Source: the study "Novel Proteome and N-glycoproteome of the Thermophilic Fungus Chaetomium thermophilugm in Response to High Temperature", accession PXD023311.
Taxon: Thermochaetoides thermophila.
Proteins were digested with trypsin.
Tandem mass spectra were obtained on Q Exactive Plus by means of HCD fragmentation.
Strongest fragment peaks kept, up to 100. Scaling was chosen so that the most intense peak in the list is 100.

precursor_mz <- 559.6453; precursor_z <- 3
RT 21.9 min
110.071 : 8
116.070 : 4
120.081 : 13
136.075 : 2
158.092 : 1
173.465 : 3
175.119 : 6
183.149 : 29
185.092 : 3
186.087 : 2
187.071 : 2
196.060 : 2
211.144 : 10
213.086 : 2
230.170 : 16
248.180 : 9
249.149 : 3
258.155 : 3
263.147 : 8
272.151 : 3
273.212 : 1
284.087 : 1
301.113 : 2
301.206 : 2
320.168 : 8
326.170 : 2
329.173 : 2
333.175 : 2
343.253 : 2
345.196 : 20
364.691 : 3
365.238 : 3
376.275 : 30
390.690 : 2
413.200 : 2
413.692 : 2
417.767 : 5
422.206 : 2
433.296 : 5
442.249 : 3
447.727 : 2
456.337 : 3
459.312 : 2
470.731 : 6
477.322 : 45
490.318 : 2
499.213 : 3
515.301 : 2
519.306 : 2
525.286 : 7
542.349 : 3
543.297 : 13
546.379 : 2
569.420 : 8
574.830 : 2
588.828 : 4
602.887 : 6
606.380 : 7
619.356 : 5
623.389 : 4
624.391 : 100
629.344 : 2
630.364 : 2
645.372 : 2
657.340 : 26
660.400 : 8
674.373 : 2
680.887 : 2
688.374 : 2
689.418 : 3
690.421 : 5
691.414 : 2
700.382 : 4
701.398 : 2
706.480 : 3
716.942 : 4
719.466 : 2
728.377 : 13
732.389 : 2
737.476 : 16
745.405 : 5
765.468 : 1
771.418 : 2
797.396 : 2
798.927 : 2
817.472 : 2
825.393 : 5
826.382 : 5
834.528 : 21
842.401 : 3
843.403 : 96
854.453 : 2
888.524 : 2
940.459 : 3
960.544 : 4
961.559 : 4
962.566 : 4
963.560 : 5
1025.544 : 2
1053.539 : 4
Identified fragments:
* 376.275 = y1
* 477.322 = y2
* 624.391 = y3
* 737.476 = y4
* 834.528 = y5
* 417.767 = y5^2
* 345.196 = b1
* 442.249 = b2
* 543.297 = b3
* 657.340 = b4
* 728.377 = b5
* 843.403 = b6
* 940.459 = b7
* 1053.539 = b8
* 459.312 = y2-H2O
* 606.380 = y3-H2O
* 719.466 = y4-H2O
* 525.286 = b3-H2O
* 825.393 = b6-H2O
* 826.382 = b6-NH3
* 515.301 = a3
* 629.344 = a4
* 700.382 = a5
* 1025.544 = a8
* 158.092 = internal NA-CO
* 183.149 = internal PI-CO
* 185.092 = internal DP-CO
* 186.087 = internal NA
* 187.071 = internal AD
* 211.144 = internal PI
* 213.086 = internal DP
* 301.113 = internal NAD
* 326.170 = internal DPI
* 499.213 = internal PTNAD
* 120.081 = imm F
* 230.170 = whole tag
Peptide matches: {"[TMT6plex]-DPTNADPIFTK[TMT6plex]": 0.99}
Theoretical neutral mass: 1675.9187 Da
Error: -2.7 ppm
Explained intensity: 71%
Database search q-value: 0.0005
Protein match: Guanine nucleotide exchange factor synembryn-like protein (CTHT_0058870, G0SCZ0)
Residues: 21-31
Taxon: Chaetomium thermophilum
Residues whose order the peaks leave open: none